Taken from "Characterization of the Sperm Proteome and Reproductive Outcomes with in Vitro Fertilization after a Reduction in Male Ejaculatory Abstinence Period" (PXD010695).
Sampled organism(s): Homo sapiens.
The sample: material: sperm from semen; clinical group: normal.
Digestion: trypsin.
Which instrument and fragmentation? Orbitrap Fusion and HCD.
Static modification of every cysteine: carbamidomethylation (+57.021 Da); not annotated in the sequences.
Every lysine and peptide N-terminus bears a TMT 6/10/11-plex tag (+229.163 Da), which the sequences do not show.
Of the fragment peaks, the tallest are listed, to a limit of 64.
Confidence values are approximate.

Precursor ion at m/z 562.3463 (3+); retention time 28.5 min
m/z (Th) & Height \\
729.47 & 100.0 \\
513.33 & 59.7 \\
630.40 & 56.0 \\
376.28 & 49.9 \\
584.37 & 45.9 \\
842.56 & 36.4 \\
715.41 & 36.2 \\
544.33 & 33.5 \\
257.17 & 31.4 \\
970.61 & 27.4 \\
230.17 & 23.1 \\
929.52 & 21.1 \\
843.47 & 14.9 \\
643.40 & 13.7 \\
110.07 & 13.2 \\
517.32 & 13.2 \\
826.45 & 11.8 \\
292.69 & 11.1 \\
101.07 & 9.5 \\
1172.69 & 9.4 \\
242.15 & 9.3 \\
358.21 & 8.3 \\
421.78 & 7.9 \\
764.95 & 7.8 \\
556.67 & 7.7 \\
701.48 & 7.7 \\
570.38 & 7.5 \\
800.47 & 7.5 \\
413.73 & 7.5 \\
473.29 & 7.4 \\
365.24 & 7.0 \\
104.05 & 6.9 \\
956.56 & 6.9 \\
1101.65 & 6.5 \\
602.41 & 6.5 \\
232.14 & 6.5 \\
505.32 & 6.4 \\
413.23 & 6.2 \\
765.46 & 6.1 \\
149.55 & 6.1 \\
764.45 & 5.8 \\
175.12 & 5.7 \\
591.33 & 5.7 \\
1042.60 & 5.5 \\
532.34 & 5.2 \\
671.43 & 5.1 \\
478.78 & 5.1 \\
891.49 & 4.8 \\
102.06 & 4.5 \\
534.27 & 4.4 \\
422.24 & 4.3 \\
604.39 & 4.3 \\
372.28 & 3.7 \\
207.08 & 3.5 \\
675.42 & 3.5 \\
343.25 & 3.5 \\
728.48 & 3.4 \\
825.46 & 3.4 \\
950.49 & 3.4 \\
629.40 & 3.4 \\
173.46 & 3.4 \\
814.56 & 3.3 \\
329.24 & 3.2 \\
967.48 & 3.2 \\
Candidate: LSSLVIQMAHK - 99%
PTMs: only the fixed ones; Monoisotopic mass: 1684.0111 Da; Precursor mass error: +3.5 ppm; Explained intensity: 73%; Measured neutral mass: 1684.017 Da; Order taken from the database: none
Peak assignments:
101.07,imm Q
104.05,imm M
110.07,imm H
230.17,cleaved tag
242.15,internal-IQ
257.17,y2^2
292.69,y3^2
343.25,b1
358.21,y4^2
376.28,y1
413.73,y5-NH3^2
422.24,y5^2
478.78,y6^2
513.33,y2
517.32,b3
556.67,precursor-NH3^3
584.37,y3
602.41,a4
630.40,b4
701.48,a5
715.41,y4
729.47,b5
814.56,a6
826.45,y5-NH3
842.56,b6
843.47,y5
956.56,y6
970.61,b7
1101.65,b8
1172.69,b9